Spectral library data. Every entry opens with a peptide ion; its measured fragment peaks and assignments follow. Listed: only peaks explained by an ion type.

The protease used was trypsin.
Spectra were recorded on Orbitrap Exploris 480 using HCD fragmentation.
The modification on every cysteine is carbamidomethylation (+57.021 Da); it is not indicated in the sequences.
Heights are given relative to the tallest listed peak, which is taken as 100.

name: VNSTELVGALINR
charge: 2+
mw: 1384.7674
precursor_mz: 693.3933
Mz: [175.118, 214.117, 228.133, 242.149, 643.384, 742.454, 855.539, 984.579, 1172.655]
intensity: [70, 44, 24, 27, 100, 71, 52, 32, 43]
assignment: ["y1", "b2", "internal VGA", "internal GAL", "y6", "y7", "y8", "y9", "y11"]
Probability: 99%

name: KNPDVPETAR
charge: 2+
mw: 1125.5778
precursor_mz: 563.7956
Mz: [158.091, 175.119, 226.117, 243.147, 312.156, 573.297, 672.366, 884.445, 998.499]
intensity: [15, 61, 23, 19, 9, 41, 59, 100, 18]
assignment: ["y1-NH3", "y1", "b2-NH3", "b2", "internal PDV", "y5", "y6", "y8", "y9"]
Probability: 99%